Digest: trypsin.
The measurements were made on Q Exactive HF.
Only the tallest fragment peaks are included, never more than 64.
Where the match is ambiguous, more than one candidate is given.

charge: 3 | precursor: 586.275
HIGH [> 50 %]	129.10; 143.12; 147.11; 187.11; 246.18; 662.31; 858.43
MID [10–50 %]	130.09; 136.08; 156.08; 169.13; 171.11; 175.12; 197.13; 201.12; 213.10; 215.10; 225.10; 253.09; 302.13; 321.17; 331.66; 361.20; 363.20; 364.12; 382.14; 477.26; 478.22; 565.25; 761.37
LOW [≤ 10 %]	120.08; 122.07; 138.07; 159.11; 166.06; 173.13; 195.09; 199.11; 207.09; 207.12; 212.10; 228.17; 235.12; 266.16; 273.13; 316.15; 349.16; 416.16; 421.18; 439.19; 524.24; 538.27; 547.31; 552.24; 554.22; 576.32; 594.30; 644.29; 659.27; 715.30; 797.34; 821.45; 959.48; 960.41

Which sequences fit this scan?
{"AVEDHYKDDHSVDVK": 0.99}

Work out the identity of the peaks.
y_1 (147.11); y_2 (246.18); y_5 (547.31); b_2 (171.11); b_5 (552.24); b_6 (715.30); y_1-H2O (129.10); y_1-NH3 (130.09); y_2-H2O (228.17); b_14-NH3++ (797.34); a_2 (143.12); a_5 (524.24); internal-SVD (302.13); internal-EDH-H2O (364.12); internal-EDH (382.14); internal-DHY (416.16); internal-DHSV (439.19); Imm-Y (136.08)

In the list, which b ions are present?
b2, b5 and b6.

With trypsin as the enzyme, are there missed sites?
Total missed: 1 (after K7).

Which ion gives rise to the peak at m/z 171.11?
m/z 171.11 is due to b_2, that is, the first 2 residues (AV), charge 1+.